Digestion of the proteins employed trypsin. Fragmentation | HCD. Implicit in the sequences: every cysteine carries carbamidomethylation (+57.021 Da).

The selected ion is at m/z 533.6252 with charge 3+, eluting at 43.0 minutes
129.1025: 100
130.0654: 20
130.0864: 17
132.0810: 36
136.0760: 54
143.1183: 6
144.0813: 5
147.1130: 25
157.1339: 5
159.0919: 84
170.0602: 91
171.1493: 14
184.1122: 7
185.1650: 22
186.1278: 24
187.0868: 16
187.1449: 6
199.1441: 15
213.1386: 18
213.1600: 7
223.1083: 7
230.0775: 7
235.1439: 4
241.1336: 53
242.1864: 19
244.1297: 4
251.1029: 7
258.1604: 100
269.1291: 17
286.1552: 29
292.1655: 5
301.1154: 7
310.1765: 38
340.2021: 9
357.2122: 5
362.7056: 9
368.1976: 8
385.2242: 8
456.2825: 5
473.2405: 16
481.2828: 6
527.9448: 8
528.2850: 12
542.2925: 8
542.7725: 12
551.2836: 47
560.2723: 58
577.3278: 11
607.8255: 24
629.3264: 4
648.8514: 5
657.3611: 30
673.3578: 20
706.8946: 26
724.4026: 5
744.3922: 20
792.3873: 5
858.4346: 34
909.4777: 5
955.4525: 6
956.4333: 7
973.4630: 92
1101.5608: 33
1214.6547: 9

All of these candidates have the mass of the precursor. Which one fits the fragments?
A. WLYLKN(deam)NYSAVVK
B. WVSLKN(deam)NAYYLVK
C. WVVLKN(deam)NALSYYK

The answer is WVVLKN(deam)NALSYYK, option C. Matched b and y fragment ions: 2 for A, 4 for B and 16 for C.

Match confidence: almost certain, 98%
Assigned peaks:
147.1130,y1
310.1765,y2
473.2405,y3
560.2723,y4
673.3578,y5
744.3922,y6
858.4346,y7
973.4630,y8
1101.5608,y9
551.2836,y9^2+
1214.6547,y10
607.8255,y10^2+
657.3611,y11^2+
706.8946,y12^2+
286.1552,b2
385.2242,b3
129.1025,y1-H2O
130.0864,y1-NH3
292.1655,y2-H2O
955.4525,y8-H2O
956.4333,y8-NH3
542.7725,y9-NH3^2+
648.8514,y11-NH3^2+
724.4026,b6-NH3
362.7056,b6-NH3^2+
909.4777,b8-NH3
258.1604,a2
527.9448,precursor-NH3^3+
171.1493,VV-CO internal
185.1650,VL-CO internal
199.1441,VV internal
213.1600,VL internal
223.1083,SY-CO internal
230.0775,N(deam)N internal
242.1864,LK internal
244.1297,KN(deam) internal
251.1029,SY internal
301.1154,N(deam)NA internal
357.2122,LKN(deam) internal
456.2825,VLKN(deam) internal
136.0760,Imm-Y
159.0919,Imm-W